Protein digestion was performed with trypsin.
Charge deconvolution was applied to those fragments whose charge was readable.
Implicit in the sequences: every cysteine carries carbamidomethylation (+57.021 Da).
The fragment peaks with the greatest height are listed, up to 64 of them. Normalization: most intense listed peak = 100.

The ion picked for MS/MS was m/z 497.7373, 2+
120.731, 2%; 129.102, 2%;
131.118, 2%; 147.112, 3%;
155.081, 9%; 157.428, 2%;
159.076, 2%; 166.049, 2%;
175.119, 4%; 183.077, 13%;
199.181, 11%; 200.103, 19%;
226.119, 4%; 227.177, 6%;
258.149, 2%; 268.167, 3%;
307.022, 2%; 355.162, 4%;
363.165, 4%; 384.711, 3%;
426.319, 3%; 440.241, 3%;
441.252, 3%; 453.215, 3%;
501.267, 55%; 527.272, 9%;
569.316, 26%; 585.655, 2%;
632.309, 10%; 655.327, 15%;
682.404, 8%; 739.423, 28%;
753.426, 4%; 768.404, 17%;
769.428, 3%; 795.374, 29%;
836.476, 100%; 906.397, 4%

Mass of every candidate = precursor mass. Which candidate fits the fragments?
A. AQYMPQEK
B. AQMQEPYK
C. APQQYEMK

Candidate A, AQYMPQEK. The number of matched b and y ions is 6 for A, 3 for B and 1 for C.

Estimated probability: 0.95
Ions assigned: y1-H2O at 129.102, y1 at 147.112, b2-NH3 at 183.077, b2 at 200.103, y2-H2O at 258.149, internal-PQE at 355.162, b3 at 363.165, y7-H2O^2 at 453.215, y4 at 501.267, y5 at 632.309, y6 at 795.374, y7-NH3 at 906.397